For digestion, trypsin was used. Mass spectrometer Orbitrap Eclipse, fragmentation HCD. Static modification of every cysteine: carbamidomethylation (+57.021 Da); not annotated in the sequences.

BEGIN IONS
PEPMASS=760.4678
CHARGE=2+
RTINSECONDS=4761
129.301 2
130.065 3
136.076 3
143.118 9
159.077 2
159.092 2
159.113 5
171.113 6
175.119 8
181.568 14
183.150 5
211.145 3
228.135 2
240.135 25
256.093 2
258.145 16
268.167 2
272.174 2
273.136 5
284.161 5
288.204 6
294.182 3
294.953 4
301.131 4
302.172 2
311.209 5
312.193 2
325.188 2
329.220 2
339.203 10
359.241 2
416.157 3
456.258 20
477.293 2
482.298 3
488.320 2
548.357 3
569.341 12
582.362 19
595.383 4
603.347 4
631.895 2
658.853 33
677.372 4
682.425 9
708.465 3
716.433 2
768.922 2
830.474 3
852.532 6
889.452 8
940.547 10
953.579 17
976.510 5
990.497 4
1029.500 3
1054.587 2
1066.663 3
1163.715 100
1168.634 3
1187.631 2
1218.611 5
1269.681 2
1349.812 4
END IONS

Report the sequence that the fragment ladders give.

At charge 2+, a precursor m/z of 760.4678 gives a neutral mass of 1518.921 Da.

The y-ion series, read from the C-terminus, with a start of 19.018 (water plus a proton):
y1 175.119: +156.101 = R
y2 272.174: +97.055 = P
y4 456.258: +184.084 = possibly P + S
y5 569.341: +113.083 = L/I
y6 682.425: +113.084 = L/I
y 852.532: +170.107 = possibly A + V, or G + L/I
y 953.579: +101.047 = T
y 1066.663: +113.084 = L/I
y 1163.715: +97.052 = P
y 1349.812: +186.097 = possibly W, or S + V
Spacing between the final y ion and MH+: 170.12 = possibly A + V, or G + L/I

Reading the b ions from the N-terminus, with a proton (1.007) as the start:
b2 171.113: +170.106 = possibly A + V, or G + L/I
b3 258.145: +87.032 = S

Joining the ladders at b 258.145 and y 1163.715: 99.08 = V

Partial sequence: {170.106}SVPLT{170.107}LL{184.084}PR. Mass does not tell L from I, so L stands for either.

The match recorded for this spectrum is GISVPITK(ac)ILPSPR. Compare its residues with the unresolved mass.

170.106: GI, 170.106 by calculation
170.107: K(ac), 170.106 by calculation
184.084: PS, 184.085 by calculation
Total: 1518.913 Da calculated, 1518.921 Da from the precursor.

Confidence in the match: confident
Annotation:
  143.12 a2
  171.11 b2
  175.12 y1
  183.15 internal PI-CO
  211.15 internal PI
  240.14 b3-H2O
  258.15 b3
  272.17 y2
  284.16 internal SVP
  294.18 internal PIT-H2O
  312.19 internal PIT
  339.20 b4-H2O
  456.26 y4
  477.29 y8^2+
  482.30 internal PITK(ac)
  569.34 y5
  582.36 y10^2+
  595.38 internal PITK(ac)I
  631.90 y11^2+
  682.43 y6
  708.47 internal PITK(ac)IL
  852.53 y7
  953.58 y8
  1066.66 y9
  1163.72 y10
  1349.81 y12